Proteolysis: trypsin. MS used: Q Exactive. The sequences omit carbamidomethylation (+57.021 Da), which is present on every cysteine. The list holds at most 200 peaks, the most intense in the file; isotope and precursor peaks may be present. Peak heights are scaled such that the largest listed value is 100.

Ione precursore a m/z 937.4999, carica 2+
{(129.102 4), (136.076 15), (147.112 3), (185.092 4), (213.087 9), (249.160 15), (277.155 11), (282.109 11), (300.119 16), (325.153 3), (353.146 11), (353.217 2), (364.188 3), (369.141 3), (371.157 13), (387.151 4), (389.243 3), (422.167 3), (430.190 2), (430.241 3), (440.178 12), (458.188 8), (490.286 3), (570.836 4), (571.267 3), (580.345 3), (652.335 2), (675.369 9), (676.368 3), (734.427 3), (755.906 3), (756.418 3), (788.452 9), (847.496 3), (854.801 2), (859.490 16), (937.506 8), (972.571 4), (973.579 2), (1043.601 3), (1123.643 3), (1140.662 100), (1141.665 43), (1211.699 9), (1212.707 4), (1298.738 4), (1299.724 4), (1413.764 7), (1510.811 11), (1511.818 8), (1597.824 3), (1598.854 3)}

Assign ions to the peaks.
147.112 y1+
389.243 y3+
490.286 y4+
675.369 y6+
788.452 y7+
859.490 y8+
972.571 y9+
1043.601 y10+
1140.662 y11+
570.836 y11++
1211.699 y12+
1298.738 y13+
1413.764 y14+
1510.811 y15+
755.906 y15++
1597.824 y16+
277.155 b2+
364.188 b3+
1598.854 b16+
129.102 y1-H2O+
1123.643 y11-NH3+
249.160 a2+
937.506 parent++
185.092 int(SP)
213.087 int(PD)
282.109 int(SPD-H2O)
300.119 int(SPD)
353.217 int(APAL)
371.157 int(PDSA)
387.151 int(SPDS)
580.345 int(PALAIN)
136.076 imm Y
676.368 y6+ iso1
973.579 y9+ iso1
1141.665 y11+ iso1
1212.707 y12+ iso1
1511.818 y15+ iso1

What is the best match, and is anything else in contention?
LYSPDSAPALAINATIEK [confident, 99%]